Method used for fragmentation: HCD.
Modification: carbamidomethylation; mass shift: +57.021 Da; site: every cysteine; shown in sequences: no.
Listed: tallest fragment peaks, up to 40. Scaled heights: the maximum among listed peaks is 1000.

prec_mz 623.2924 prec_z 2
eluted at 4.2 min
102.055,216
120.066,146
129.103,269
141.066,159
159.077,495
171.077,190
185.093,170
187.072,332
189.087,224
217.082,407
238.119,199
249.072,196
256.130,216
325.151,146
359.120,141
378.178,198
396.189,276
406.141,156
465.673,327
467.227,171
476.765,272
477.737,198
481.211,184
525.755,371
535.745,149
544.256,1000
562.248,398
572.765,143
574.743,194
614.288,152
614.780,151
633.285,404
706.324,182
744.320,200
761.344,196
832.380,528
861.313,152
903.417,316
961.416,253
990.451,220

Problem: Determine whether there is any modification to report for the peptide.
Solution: None to report.

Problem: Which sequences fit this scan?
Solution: {"TGPSAAQAGKQDD": 0.99}

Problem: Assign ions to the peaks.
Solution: b2-H2O = 141.07, b2 = 159.08, int(PS) = 185.09, b3-H2O = 238.12, y2 = 249.07, b3 = 256.13, b4-H2O = 325.15, y3-H2O = 359.12, b5-H2O = 396.19, b6-H2O = 467.23, y11-NH3++ = 535.75, y11++ = 544.26, y5 = 562.25, y12++ = 572.77, precursor-H2O++ = 614.29, precursor-NH3++ = 614.78, y6 = 633.29, y7-NH3 = 744.32, y7 = 761.34, y8 = 832.38, y9 = 903.42, y10 = 990.45

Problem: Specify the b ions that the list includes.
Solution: b2 and b3.

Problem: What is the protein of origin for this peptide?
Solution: Treacle protein (TCOF1, Q13428), residues 919 to 931.

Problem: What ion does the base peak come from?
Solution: What appears at m/z 544.256 is y11++, namely the last 11 residues (PSAAQAGKQDD), charge 2+.